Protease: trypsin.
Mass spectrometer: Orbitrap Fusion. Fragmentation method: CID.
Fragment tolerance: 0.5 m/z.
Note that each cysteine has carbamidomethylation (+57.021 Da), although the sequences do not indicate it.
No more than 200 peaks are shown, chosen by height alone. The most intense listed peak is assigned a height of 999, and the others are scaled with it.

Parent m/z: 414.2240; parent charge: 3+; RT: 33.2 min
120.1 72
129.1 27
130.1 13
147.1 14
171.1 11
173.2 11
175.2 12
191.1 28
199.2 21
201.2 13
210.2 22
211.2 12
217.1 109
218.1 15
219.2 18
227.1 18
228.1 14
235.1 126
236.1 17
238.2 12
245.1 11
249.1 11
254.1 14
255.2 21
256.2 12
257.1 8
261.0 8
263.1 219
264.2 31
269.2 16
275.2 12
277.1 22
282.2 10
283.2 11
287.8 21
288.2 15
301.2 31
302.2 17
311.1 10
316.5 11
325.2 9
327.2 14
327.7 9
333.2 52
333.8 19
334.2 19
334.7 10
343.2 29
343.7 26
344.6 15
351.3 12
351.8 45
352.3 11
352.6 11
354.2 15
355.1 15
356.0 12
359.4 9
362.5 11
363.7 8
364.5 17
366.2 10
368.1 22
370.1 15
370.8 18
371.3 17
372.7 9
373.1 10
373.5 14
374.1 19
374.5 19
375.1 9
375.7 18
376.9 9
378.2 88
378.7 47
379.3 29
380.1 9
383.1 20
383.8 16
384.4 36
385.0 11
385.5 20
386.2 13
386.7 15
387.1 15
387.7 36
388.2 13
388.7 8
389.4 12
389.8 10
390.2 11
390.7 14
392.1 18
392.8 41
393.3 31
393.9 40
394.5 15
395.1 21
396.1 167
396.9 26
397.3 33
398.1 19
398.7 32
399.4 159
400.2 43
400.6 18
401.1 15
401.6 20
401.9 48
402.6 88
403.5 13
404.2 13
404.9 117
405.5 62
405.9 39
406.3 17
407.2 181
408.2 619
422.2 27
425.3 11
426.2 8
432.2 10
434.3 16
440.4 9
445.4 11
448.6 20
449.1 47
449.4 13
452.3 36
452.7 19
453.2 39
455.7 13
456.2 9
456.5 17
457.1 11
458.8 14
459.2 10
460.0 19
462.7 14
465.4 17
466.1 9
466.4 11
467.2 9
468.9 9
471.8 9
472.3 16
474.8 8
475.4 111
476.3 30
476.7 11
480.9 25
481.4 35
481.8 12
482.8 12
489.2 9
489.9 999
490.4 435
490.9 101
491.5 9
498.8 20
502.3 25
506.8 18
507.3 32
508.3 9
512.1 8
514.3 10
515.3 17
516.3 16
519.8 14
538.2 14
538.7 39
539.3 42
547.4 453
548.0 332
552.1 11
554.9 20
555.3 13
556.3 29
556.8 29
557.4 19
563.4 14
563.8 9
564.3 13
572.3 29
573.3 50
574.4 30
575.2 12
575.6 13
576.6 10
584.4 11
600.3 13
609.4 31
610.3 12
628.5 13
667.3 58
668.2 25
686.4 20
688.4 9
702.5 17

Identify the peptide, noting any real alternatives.
1. FDFEQVTVKK: 0.99

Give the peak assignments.
489.9,y8^2
408.2,precursor-18^3
547.4,y9^2
548.0,b9^2
263.1,b2
407.2,y7-18^2
235.1,a2 or y6^3
475.4,y4
667.3,b5
476.3,y4+i
668.2,b5+i

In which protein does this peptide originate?
Microprocessor complex subunit DGCR8 (DGCR8, Q8WYQ5), residues 448 to 457.

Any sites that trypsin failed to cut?
Cleavage did not occur after K9; the total is 1.